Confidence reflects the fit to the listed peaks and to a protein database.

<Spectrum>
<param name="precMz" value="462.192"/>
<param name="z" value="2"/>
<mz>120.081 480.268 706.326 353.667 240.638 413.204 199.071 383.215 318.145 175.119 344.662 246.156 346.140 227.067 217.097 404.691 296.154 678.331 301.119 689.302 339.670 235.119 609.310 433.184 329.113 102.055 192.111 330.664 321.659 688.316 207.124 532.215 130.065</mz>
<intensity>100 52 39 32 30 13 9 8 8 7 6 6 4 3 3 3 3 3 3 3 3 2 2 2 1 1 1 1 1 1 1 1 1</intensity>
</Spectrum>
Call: FS(+79.97)EPHAR
Match probability: 0.99
Chemical formula: C37H55N12O14P
Theoretical neutral mass: 922.3698 Da
Share of listed intensity explained: 67%
Annotation:
120.081 → imm(F)
480.268 → y4
240.638 → y4++
413.204 → parent-H3PO4++
383.215 → y3
175.119 → y1
246.156 → y2
346.140 → b3-H3PO4
217.097 → b2-H3PO4
296.154 → y5-H2O++
678.331 → y6-H3PO4
339.670 → y6-H3PO4++
235.119 → int(PH)
609.310 → y5
102.055 → imm(E)
207.124 → int(PH-CO)

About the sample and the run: The study's record names Escherichia coli and Homo sapiens. Experimental condition: material: purified recombinant PKA catalytic subunit; genotype: wild type PKAc; method: nano-LC C18, Orbitrap Fusion, HCD DDA.